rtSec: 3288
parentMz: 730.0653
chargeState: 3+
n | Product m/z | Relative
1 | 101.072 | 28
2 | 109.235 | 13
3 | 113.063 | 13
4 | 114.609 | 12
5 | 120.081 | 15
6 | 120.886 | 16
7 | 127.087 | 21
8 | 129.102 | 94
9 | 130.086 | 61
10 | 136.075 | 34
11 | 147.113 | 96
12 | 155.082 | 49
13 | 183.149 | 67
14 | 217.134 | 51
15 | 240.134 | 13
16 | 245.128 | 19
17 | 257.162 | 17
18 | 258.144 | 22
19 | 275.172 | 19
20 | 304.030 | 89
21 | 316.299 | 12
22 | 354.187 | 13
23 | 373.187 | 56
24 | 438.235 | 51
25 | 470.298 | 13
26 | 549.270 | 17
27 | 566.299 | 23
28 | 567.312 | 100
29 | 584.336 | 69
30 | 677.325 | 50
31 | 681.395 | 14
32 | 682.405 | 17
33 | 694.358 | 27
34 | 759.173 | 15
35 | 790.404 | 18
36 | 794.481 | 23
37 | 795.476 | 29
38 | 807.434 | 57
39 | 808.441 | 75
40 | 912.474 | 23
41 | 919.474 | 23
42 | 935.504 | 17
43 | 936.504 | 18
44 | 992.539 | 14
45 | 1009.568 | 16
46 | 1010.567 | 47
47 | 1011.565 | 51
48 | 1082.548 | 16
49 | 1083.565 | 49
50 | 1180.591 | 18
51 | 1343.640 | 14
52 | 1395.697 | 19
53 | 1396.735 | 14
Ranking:
1) KLDLNPIGTGPFQLQQYQK (99%)
Molecular formula: C100H158N26O29 | Precursor mass error: +2.4 ppm | Share of listed intensity explained: 64% | Backbone bonds with an ion: 13 of 18 | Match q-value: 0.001
Fragment ions: 147.113 y1; 275.172 y2; 438.235 y3; 566.299 y4; 694.358 y5; 807.434 y6; 935.504 y7; 1082.548 y8; 470.298 b4; 584.336 b5; 681.395 b6; 794.481 b7; 1009.568 b10; 129.102 y1-H2O; 130.086 y1-NH3; 257.162 y2-H2O; 258.144 y2-NH3; 549.270 y4-NH3; 677.325 y5-NH3; 790.404 y6-NH3; 567.312 b5-NH3; 992.539 b10-NH3; 127.087 int(GP-CO); 155.082 int(GP); 217.134 int(PF-CO); 245.128 int(PF); 373.187 int(PFQ); 101.072 Q immonium; 120.081 F immonium; 136.075 Y immonium; 936.504 y7 13C

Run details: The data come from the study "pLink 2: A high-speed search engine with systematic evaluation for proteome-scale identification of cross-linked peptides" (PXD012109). The sample is from Escherichia coli. The sample: material: periplasmic proteins; medium: M9 medium; mixed: unlabeled and 15N-labeled cells; fraction: 7. The sample was digested using trypsin. Acquired on Q Exactive with HCD.